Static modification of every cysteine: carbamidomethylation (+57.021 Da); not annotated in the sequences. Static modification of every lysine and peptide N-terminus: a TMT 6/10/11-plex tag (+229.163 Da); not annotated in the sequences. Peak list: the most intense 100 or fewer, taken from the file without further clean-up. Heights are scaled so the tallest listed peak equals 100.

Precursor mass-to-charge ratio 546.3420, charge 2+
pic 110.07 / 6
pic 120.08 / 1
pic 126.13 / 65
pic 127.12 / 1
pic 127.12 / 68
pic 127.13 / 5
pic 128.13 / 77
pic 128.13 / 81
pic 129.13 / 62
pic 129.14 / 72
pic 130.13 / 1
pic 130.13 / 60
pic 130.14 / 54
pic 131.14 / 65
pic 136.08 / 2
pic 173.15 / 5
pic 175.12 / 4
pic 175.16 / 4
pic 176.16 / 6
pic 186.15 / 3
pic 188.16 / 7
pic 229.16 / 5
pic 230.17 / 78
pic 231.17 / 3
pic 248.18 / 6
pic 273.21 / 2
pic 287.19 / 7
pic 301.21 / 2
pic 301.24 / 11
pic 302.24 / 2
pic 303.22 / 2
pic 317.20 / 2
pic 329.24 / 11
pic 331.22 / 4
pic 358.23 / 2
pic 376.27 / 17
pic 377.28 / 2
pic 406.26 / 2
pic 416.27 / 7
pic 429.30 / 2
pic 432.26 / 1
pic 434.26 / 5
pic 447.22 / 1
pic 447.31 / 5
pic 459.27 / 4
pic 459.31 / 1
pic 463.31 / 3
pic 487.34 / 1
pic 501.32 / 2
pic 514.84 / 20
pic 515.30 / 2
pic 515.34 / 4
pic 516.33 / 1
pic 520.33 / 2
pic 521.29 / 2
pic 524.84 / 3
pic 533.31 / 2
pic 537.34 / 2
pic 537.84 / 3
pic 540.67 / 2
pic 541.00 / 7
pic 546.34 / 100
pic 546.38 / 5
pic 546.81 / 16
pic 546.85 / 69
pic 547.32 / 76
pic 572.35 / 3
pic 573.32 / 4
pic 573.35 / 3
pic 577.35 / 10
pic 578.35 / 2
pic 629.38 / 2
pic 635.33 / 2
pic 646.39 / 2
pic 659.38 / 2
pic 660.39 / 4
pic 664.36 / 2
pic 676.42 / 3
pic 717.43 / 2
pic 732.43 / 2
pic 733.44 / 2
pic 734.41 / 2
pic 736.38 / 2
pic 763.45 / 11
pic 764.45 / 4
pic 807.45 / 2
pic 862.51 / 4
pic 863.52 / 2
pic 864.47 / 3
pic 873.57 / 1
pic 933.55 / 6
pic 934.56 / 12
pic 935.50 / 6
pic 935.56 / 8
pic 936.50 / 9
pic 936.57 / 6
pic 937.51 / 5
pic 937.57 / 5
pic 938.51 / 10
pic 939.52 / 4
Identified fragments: y1 +K at 376.27 | y2 +S at 463.31 | y3 +G at 520.33 | y4 +G at 577.35 | y5 +V at 676.42 | y6 +S at 763.45 | b1 +V at 329.24 | b2 +S at 416.27 | b3 +V at 515.34 | b4 +G at 572.35 | b5 +G at 629.38 | y5-NH3 at 659.38 | a1 at 301.24 | a3 at 487.34 | prec-H2O^2 at 537.34 | prec^2 at 546.34 | whole tag at 230.17 | tag reporter at 126.13 | tag reporter at 127.12 | tag reporter at 127.12 | tag reporter at 127.13 | tag reporter at 128.13 | tag reporter at 128.13 | tag reporter at 129.13 | tag reporter at 129.14 | tag reporter at 130.13 | tag reporter at 130.13 | tag reporter at 130.14 | tag reporter at 131.14 | whole tag 13C at 231.17 | a1 13C at 302.24 | y1 13C at 377.28 | prec-H2O^2 13C at 537.84 | y4 13C at 578.35 | y6 13C at 764.45
Rank 1: VSVGGSK
ID confidence: secure
Formula: C42[13C]8H88N10[15N]2O14 | Bond coverage: 6 of 6 | Protein match: CLIP-associating protein 2 (Clasp2, Q8BRT1) | Organism: Mus musculus | Measured neutral mass: 1090.669 Da | Stretches of unproven order: none

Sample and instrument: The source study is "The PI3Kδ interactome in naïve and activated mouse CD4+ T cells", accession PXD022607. Sample origin: Mus musculus. Digestion enzyme: trypsin. Mass spectrometer Q Exactive Plus, fragmentation HCD.